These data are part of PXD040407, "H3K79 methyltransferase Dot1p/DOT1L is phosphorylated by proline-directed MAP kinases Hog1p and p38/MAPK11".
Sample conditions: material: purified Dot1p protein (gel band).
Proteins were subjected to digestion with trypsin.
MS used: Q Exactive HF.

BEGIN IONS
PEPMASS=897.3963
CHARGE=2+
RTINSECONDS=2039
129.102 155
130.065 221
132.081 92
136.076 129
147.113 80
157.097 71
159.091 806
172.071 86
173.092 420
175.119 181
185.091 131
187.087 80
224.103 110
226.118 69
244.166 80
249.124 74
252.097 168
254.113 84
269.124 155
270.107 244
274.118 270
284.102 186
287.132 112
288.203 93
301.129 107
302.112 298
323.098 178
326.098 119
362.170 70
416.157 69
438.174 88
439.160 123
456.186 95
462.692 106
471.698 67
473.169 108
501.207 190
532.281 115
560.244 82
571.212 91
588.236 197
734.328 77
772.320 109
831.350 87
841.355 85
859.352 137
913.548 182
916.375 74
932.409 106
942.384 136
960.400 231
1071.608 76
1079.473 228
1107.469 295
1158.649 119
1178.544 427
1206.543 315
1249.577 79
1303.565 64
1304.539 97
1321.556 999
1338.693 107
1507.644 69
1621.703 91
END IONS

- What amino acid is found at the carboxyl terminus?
  Residue: proline (P).

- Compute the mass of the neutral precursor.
  A neutral mass of 1792.778 Da follows from (m/z − 1.00728) × 2.

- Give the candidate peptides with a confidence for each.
  NDRDSPSSTFVDWNGP [fairly confident, 90%]

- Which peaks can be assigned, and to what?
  {"y_2": 173.092, "y_3": 287.132, "b_4": 501.207, "b_5": 588.236, "b_7": 772.320, "b_8": 859.352, "b_9": 960.400, "b_10": 1107.469, "b_11": 1206.543, "b_12": 1321.556, "b_13": 1507.644, "y_3-H2O": 269.124, "y_3-NH3": 270.107, "y_4-NH3": 456.186, "b_5-NH3": 571.212, "b_9-H2O": 942.384, "b_9-H2O++": 471.698, "b_12-NH3": 1304.539, "b_15-NH3++": 831.350, "a_5": 560.244, "a_9": 932.409, "a_10": 1079.473, "a_11": 1178.544, "internal SP-CO": 157.097, "internal NG": 172.071, "internal SP": 185.091, "internal TF": 249.124, "internal DW-CO": 274.118, "internal WN": 301.129, "internal DW": 302.112, "internal FVD": 362.170, "internal DWN": 416.157, "imm. W": 159.091}

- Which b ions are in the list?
  b4, b5, b7, b8, b9, b10, b11, b12 and b13.

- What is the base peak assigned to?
  m/z 1321.556 represents b_12, namely the first 12 residues (NDRDSPSSTFVD), charge 1+.

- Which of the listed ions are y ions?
  y2 and y3.

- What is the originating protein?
  Histone-lysine N-methyltransferase, H3 lysine-79 specific (DOT1, Q04089), residues 170 to 185.